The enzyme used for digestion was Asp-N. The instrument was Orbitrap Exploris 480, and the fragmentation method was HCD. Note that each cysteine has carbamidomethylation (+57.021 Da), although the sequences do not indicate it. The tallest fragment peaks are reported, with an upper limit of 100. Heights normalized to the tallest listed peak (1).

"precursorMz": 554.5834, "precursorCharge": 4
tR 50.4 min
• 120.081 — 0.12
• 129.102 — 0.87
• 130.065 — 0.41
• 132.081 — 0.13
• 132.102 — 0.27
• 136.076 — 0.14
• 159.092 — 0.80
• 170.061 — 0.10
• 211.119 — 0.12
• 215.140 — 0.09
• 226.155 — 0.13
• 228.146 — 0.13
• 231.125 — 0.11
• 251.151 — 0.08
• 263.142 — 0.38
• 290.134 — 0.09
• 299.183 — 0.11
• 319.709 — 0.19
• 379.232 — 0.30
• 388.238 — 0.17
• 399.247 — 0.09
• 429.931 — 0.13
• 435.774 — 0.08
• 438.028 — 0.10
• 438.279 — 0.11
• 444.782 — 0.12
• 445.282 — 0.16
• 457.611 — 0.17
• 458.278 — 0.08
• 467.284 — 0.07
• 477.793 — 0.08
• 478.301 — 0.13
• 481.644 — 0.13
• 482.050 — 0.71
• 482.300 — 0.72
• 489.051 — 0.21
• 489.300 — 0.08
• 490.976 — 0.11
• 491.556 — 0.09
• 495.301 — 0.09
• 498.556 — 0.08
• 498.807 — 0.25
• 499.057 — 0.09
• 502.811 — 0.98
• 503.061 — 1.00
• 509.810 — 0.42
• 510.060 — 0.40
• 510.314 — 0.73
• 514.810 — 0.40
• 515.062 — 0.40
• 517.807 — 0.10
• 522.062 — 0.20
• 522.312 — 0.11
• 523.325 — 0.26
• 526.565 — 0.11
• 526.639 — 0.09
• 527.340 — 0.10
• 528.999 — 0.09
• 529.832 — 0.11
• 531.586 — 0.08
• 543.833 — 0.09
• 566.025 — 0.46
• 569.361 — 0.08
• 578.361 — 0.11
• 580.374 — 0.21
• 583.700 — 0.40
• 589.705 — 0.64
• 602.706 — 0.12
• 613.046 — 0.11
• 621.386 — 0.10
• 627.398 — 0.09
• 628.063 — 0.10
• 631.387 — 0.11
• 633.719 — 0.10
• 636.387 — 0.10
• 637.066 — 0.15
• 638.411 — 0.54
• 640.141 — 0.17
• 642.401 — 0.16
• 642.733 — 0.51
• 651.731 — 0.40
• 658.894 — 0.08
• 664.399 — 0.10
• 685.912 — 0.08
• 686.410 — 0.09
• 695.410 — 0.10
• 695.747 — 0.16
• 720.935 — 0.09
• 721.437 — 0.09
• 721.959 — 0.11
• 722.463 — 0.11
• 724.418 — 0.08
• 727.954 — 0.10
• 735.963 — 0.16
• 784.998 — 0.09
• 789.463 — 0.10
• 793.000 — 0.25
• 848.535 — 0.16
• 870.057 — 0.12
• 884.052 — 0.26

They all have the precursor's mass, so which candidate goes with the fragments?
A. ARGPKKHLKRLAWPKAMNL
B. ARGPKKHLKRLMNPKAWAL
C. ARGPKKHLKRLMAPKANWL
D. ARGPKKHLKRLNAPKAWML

Which one? D, ARGPKKHLKRLNAPKAWML. Match counts for b and y ions: 12 for A, 12 for B, 14 for C and 20 for D.

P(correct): 99%
Peak annotations: 132.102 = y_1 | 263.142 = y_2 | 720.935 = y_12^2 | 789.463 = y_13^2 | 526.639 = y_13^3 | 228.146 = b_2 | 510.314 = b_5 | 638.411 = b_6 | 319.709 = b_6^2 | 388.238 = b_7^2 | 444.782 = b_8^2 | 735.963 = b_13^2 | 490.976 = b_13^3 | 523.325 = b_14^3 | 848.535 = b_15^2 | 566.025 = b_15^3 | 884.052 = b_16^2 | 589.705 = b_16^3 | 651.731 = b_17^3 | 695.410 = b_18^3 | 211.119 = b_2-NH3 | 621.386 = b_6-NH3 | 379.232 = b_7-H2O^2 | 435.774 = b_8-H2O^2 | 578.361 = b_10-NH3^2 | 159.092 = imm(W) | 695.747 = b_18^3 isotope | 721.437 = y_12^2 isotope